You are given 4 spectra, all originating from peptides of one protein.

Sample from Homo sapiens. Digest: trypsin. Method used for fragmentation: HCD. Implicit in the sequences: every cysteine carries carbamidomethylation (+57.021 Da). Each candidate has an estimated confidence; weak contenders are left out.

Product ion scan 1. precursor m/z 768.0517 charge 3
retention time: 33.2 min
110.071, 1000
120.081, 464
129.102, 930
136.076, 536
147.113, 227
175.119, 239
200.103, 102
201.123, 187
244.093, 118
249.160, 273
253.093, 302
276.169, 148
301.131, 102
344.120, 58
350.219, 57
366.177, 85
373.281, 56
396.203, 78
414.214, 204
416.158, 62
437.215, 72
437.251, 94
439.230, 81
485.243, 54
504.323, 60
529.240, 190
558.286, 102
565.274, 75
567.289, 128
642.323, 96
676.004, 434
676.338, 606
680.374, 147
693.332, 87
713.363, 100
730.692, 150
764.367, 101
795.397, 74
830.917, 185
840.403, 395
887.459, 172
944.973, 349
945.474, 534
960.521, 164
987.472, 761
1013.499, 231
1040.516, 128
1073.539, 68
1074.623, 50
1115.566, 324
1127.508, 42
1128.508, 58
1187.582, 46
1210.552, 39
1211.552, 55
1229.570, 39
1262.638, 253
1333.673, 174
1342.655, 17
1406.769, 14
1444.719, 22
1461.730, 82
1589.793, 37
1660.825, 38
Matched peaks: Imm-H (110.071); Imm-F (120.081); Imm-Y (136.076); y1 (175.119); int(AQ) (200.103); a2 (249.160); int(HD) (253.093); y2 (276.169); int(YH) (301.131); int(HDI) (366.177); b3-18 (396.203); b3 (414.214); int(YHD) (416.158); int(HDIA) (437.215); y3 (439.230); b8^2 (485.243); b4 (529.240); y8^2 (558.286); y4 (567.289); b5 (642.323); y16^3 (676.004); y16^3 13C (676.338); y5 (680.374); b6 (713.363); y12^2 (795.397); y13^2 (830.917); y6 (840.403); y14^2 (887.459); y15^2 (944.973); y15^2 13C (945.474); y7 (987.472); y16^2 (1013.499); b9 (1040.516); y8 (1115.566); b10 (1187.582); y9 (1262.638); y10 (1333.673); y11 (1461.730); y12 (1589.793); y13 (1660.825)
Putative peptide: LYHDIAQQAFKFCLQYTR
How sure: 99%
Alternatives: none

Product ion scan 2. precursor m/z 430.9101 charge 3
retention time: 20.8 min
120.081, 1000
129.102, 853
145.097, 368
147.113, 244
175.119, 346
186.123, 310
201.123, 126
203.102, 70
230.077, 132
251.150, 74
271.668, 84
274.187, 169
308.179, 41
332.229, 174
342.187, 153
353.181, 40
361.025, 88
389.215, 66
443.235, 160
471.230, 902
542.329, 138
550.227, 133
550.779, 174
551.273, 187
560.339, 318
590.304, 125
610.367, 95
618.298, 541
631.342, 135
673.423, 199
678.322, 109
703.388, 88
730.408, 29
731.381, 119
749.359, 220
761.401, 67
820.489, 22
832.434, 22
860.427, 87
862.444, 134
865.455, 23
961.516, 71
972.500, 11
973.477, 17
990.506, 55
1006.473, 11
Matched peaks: Imm-F (120.081); y1-18 (129.102); y1 (147.113); int(GK) (186.123); y5-18^2 (271.668); y3 (332.229); b3 (342.187); a4 (443.235); b4 (471.230); y5-18 (542.329); y5 (560.339); a5 (590.304); b5 (618.298); y6 (673.423); a6 (703.388); b6 (731.381); y7 (820.489); a7 (832.434); b7 (860.427)
Putative peptide: RANEFLEVGKK
How sure: 99%
Alternatives: none

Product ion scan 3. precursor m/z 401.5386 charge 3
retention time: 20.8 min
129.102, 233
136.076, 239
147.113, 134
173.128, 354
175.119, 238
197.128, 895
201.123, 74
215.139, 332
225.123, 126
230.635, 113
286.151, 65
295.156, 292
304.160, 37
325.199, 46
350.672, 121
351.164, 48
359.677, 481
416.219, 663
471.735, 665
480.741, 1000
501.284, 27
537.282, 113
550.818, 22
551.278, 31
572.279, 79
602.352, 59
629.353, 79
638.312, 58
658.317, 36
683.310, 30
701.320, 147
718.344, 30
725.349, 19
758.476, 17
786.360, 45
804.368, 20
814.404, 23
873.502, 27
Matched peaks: y1 (175.119); a2 (215.139); b2-18 (225.123); y3^2 (230.635); y2-18 (286.151); y4^2 (295.156); y2 (304.160); y5-18^2 (350.672); y5-17^2 (351.164); y5^2 (359.677); y6^2 (416.219); y7-18^2 (471.735); y7^2 (480.741); y8^2 (537.282); y4-17 (572.279); y5-17 (701.320); y5 (718.344); y6-17 (814.404)
Putative peptide: ELEIEERER
How sure: 99%
Alternatives: none

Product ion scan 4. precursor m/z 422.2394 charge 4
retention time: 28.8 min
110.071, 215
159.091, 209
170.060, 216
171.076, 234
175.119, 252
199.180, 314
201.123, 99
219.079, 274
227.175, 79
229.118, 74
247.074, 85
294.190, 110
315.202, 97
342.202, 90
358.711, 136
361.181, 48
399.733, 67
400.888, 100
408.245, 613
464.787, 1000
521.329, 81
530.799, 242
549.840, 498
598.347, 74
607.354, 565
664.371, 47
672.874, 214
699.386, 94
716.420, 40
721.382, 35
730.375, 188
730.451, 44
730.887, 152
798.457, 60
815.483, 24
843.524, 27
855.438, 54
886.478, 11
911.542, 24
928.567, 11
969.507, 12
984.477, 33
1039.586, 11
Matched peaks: y1 (175.119); a2 (199.180); int(LD-28) (201.123); int(DM-28) (219.079); b2 (227.175); int(LD) (229.118); int(DM) (247.074); y4^2 (294.190); b3 (342.202); y5^2 (358.711); y6-17^2 (399.733); y6^2 (408.245); y7^2 (464.787); y8^2 (521.329); y9^2 (549.840); y10-18^2 (598.347); y10^2 (607.354); y11^2 (672.874); y5-17 (699.386); y5 (716.420); y12-18^2 (721.382); y6-17 (798.457); y6 (815.483); y7-17 (911.542); y7 (928.567)
Putative peptide: LLDMDGIIVEKQRR
How sure: 99%
Alternatives: none

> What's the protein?
Eukaryotic translation initiation factor 3 subunit A (EIF3A, Q14152).

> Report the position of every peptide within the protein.
RANEFLEVGKK (14-24), LYHDIAQQAFKFCLQYTR (173-190), LLDMDGIIVEKQRR (341-354), ELEIEERER (862-870).

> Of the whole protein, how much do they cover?
The peptides cover 52 of the 1382 residues, i.e. 4%.